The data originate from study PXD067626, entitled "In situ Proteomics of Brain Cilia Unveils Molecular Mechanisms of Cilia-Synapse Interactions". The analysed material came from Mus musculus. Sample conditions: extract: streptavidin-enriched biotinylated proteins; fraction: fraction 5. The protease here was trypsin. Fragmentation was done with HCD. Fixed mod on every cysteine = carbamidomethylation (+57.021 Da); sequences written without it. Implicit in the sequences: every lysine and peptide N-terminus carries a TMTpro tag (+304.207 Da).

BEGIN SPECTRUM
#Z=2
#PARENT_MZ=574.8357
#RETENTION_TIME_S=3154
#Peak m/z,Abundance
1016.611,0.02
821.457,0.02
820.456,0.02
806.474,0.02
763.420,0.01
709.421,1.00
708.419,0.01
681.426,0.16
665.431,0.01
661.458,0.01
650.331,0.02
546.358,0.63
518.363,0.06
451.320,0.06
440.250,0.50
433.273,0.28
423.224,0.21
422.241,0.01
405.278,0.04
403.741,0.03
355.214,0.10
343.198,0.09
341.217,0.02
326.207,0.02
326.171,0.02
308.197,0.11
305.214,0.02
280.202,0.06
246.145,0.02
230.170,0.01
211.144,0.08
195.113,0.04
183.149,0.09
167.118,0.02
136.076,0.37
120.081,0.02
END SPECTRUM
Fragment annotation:
136.08 → immonium Y
167.12 → internal PP-28
183.15 → internal PI-28
195.11 → internal PP
211.14 → internal PI
246.15 → y2
305.21 → cleaved tag
308.20 → internal PPI
326.17 → y3-17
343.20 → y3
405.28 → a1
422.24 → y4-18
423.22 → y4-17
433.27 → b1
440.25 → y4
518.36 → a2
546.36 → b2
681.43 → a3
709.42 → b3
806.47 → b4
1016.61 → b6
Peptide candidates:
1. QIYPPIN - 99%
Precursor mass error: +0.6 ppm
Bond coverage: 6 of 6
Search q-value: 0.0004
From protein: V-type proton ATPase subunit B, brain isoform (Atp6v1b2, P62814)
Residues: 387-393
Organism: Mus musculus
Precursor neutral mass: 1147.657 Da
Termini: one end was not made by the enzyme
Residues whose order the peaks leave open: none